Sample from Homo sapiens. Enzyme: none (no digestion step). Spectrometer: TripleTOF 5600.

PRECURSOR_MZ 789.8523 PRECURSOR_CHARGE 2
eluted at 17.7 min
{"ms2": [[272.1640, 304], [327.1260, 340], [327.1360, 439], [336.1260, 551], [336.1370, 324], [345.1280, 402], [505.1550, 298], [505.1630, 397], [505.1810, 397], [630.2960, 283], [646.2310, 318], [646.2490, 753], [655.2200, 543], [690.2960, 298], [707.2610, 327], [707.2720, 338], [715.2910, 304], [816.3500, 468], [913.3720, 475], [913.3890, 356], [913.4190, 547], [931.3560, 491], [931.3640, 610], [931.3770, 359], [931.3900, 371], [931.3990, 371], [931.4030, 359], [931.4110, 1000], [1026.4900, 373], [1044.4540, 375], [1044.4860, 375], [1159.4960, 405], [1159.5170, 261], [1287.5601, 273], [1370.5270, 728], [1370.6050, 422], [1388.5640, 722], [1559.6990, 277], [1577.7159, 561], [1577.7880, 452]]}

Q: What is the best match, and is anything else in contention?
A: DHTYEGLDIDQTAT 0.99

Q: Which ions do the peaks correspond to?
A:
* 646.25 = b5
* 816.35 = b7
* 931.38 = b8
* 1044.45 = b9
* 1159.50 = b10
* 1287.56 = b11
* 1388.56 = b12
* 630.30 = y6-H2O
* 1044.49 = y10-H2O
* 336.13 = b3-H2O
* 913.37 = b8-H2O
* 1026.49 = b9-H2O
* 1370.61 = b12-H2O